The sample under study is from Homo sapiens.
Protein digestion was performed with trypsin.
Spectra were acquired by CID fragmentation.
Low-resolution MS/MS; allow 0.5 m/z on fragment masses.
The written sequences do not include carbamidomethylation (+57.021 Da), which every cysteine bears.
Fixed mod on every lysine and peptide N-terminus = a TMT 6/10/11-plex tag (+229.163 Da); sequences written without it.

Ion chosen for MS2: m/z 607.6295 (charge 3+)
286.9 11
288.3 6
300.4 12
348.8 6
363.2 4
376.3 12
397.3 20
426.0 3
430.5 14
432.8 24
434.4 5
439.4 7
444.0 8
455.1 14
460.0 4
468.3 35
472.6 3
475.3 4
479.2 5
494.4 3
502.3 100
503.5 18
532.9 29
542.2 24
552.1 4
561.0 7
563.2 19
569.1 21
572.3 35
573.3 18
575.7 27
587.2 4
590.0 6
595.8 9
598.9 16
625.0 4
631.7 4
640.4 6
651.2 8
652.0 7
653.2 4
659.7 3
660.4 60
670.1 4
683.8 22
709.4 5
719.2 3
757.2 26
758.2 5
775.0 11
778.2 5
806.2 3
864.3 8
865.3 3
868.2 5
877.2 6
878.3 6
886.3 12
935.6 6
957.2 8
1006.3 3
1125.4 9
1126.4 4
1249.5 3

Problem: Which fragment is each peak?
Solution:
- y2, 288.3
- y3, 455.1
- y4, 542.2
- y5, 670.1
- y6, 757.2
- y7, 886.3
- y8, 957.2
- y8^2, 479.2
- y10, 1125.4
- y10^2, 563.2
- y12^2, 660.4
- b3, 502.3
- b6^2, 397.3
- b7, 864.3
- b7^2, 432.8
- b8, 935.6
- b8^2, 468.3
- b9^2, 532.9
- b11^2, 640.4
- b12^2, 683.8
- y5-H3PO4, 572.3
- y8-H3PO4^2, 430.5
- b14-H3PO4^2, 775.0
- y7^2 or y4-H3PO4, 444.0
- y6 isotope, 758.2
- b7 isotope, 865.3
- y10 isotope, 1126.4

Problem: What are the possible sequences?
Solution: {"GSQPPPAAESQSS(ph)LR": "fairly high, 90%", "GSQPPPAAESQS(ph)SLR": "very low, 5%"}
These differ only in where the modification sits.

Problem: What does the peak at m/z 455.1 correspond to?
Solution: The peak at m/z 455.1 is y3: the last 3 residues (SLR), charge 1+.

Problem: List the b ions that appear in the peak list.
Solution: b3, b6, b7, b8, b9, b11 and b12.

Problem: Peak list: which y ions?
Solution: y2, y3, y4, y5, y6, y7, y8, y10 and y12.